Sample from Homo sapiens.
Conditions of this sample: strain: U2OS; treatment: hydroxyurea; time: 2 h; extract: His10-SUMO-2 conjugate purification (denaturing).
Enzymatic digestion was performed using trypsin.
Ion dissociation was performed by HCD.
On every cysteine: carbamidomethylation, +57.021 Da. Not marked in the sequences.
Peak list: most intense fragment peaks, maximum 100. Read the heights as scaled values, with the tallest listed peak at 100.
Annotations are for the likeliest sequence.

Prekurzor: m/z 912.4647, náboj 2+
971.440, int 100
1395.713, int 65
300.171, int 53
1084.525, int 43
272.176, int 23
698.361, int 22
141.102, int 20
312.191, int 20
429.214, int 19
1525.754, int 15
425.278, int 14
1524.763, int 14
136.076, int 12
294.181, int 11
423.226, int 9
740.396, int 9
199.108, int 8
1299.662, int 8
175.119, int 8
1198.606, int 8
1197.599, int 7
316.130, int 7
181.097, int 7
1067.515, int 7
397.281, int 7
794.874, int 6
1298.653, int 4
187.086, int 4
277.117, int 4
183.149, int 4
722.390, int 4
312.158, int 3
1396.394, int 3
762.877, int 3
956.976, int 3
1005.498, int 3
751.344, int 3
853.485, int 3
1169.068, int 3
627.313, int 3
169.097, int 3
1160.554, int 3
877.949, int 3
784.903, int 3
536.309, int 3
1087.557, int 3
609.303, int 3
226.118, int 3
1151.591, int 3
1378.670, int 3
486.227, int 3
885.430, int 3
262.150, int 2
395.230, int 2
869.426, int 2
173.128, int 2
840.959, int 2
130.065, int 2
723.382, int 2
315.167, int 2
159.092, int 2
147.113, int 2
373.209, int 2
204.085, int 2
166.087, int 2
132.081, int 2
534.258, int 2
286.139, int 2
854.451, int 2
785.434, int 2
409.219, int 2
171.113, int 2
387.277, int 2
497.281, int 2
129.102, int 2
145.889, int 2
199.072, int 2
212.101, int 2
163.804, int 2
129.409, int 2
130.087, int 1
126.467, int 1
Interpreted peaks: 175.119 y1, 262.150 y2, 409.219 y3, 971.440 y8, 486.227 y8^2+, 1084.525 y9, 1197.599 y10, 1298.653 y11, 1395.713 y12, 698.361 y12^2+, 1524.763 y13, 762.877 y13^2+, 300.171 b2, 429.214 b3, 627.313 b5, 740.396 b6, 853.485 b7, 1067.515 y9-17, 534.258 y9-17^2+, 1378.670 y12-17, 609.303 b5-18, 722.390 b6-18, 272.176 a2, 171.113 int(PT-28), 181.097 int(PT-18), 199.108 int(PT), 294.181 int(PTI-18), 312.191 int(PTI), 316.130 int(WE), 425.278 int(PTIL), 136.076 immonium Y, 159.092 immonium W, 1198.606 y10 13C, 1525.754 y13 13C
Ranked matches:
  IWEPTILPNGYMFSR (0.99)
PTMs: none; Calculated mass: 1822.9076 Da; Explained intensity: 77%; Organism: Homo sapiens; Neutral mass: 1822.915 Da; Order taken from the database: I1-W2, P8-M12